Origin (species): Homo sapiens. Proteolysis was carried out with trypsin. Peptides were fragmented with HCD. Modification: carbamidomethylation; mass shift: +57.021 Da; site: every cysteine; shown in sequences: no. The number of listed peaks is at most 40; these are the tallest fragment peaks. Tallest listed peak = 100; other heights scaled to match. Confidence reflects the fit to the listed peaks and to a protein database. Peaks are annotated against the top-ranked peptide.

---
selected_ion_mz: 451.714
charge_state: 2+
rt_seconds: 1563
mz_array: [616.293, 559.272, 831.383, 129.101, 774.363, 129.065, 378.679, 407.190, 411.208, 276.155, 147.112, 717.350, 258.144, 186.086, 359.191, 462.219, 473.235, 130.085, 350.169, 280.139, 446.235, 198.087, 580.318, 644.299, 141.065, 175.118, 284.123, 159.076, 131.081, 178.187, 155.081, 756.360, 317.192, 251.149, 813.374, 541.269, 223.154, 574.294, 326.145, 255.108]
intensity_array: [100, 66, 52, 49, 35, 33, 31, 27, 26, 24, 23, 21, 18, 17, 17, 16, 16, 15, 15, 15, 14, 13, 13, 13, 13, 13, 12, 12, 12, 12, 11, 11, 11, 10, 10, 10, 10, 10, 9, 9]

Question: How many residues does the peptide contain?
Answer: 10 residues.

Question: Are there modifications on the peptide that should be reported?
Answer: Nope.

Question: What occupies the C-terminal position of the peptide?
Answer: Lysine, i.e. K.

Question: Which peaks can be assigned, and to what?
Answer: 129.07 b2, 129.10 y1-H2O, 130.09 y1-NH3, 131.08 int(GT-CO), 141.07 int(GT-H2O), 147.11 y1, 155.08 int(GP), 159.08 int(GT), 186.09 b3, 258.14 y2-H2O, 276.16 y2, 280.14 y5++, 284.12 int(PGE), 326.15 b5-H2O, 350.17 y7-H2O++, 378.68 y8-H2O++, 407.19 y9-H2O++, 462.22 y4, 559.27 y5, 616.29 y6, 774.36 y8, 813.37 y9-H2O, 831.38 y9

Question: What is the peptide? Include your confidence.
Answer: {"AGGTGPGEEK": 0.99}

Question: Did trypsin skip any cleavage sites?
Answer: It has none.

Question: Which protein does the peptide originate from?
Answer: Acylamino-acid-releasing enzyme (APEH, P13798), residues 109 to 118.